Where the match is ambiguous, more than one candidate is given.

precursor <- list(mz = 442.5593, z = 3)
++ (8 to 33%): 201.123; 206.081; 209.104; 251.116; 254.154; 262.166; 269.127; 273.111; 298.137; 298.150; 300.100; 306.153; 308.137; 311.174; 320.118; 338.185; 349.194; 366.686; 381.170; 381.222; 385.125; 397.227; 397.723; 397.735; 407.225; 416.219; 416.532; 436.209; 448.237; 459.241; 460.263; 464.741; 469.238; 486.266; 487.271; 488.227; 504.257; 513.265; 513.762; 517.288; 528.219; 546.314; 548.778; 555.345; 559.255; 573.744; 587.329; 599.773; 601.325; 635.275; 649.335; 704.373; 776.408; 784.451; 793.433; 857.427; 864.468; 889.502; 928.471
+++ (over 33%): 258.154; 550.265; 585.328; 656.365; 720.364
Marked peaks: 550.265 y4; 649.335 y5 +V; 720.364 y6 +A; 857.427 y7 +H; 928.471 y8 +A; 464.741 y8 2+; 513.265 y9 2+ +P; 548.778 y10 2+ +A; 469.238 b5; 776.408 b8 +HAV; 889.502 b9 +L; 258.154 y2-CH4SO; 486.266 y4-CH4SO; 793.433 y7-CH4SO; 864.468 y8-CH4SO; 504.257 y9-H2O 2+; 381.170 b4-NH3
Peptide: TQAPAHAVLDM(+15.99)R
Certainty: high, 99%
Chemical formula: C55H92N18O18S
Calculated monoisotopic mass: 1324.6558 Da
Precursor error: +0.2 ppm
Backbone bonds with an ion: 8 of 11
From protein: Two-component receiver protein SpdR (spdR, A0A0H3C6B9)
Protein positions: 55-66
Taxon: Caulobacter vibrioides
Neutral mass: 1324.656 Da
Order taken from the database: T1-Q2, D10-R12

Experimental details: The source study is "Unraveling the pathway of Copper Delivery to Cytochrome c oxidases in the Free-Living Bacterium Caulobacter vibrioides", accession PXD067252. Source organism: Caulobacter vibrioides NA1000. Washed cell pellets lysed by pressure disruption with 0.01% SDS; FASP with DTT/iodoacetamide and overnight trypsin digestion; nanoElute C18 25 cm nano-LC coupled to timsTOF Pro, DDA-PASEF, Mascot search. The sample: strain: NA1000; material: whole cells. The protease here was trypsin. Instrument: timsTOF Pro.